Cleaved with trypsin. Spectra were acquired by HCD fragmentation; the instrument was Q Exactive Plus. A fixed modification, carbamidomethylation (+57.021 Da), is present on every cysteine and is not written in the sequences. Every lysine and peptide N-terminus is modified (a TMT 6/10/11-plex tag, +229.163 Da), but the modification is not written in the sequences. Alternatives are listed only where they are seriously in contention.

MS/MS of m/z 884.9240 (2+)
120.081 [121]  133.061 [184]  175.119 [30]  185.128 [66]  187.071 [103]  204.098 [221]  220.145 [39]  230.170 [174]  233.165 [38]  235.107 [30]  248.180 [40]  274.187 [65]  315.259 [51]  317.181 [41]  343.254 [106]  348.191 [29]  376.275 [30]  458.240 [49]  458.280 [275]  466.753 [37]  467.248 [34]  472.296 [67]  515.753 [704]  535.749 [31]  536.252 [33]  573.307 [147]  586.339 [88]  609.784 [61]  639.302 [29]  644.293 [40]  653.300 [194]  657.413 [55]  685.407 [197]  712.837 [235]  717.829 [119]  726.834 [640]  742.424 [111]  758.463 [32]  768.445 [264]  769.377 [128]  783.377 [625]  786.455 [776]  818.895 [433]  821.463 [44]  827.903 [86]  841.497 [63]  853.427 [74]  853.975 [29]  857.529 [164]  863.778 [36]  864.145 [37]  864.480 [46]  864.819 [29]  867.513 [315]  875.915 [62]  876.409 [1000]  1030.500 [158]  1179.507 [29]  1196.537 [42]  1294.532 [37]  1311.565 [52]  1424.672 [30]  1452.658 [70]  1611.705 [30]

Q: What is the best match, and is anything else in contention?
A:
  LDDRGEDGMSFIAN 99%

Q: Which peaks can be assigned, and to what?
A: prec-NH3++ 876.409 | b7++ 515.753 | b11++ 726.834 | b12++ 783.377 | b13++ 818.895 | b2 458.280 | y2 204.098 | b10++ 653.300 | y1 133.061 | cleaved tag 230.170 | b7 1030.500 | b3 573.307 | F immonium 120.081 | b11-H2O++ 717.829 | b1 343.254 | y2-NH3 187.071 | b11 1452.658 | int IA 185.128 | prec-H2O++ 875.915 | b9++ 609.784 | y12 1311.565 | a1 315.259 | y11 1196.537 | y3 317.181 | b10-H2O++ 644.293 | y12-NH3 1294.532 | b8-NH3++ M+1 536.252 | b8-NH3++ 535.749 | int SF 235.107 | a11 1424.672 | y11-NH3 1179.507 | int SFI 348.191

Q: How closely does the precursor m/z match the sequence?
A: The computed m/z is 884.9223; the error is therefore +1.9 ppm.

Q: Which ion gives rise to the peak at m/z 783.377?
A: m/z 783.377 is labelled b12++, which refers to the first 12 residues (LDDRGEDGMSFI), charge 2+.

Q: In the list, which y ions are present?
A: y1, y2, y3, y11 and y12.

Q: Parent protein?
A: Transaldolase (E8L03_20695, A0ABX6NLS1), residues 169 to 182; number of other genes with the same peptide: 1.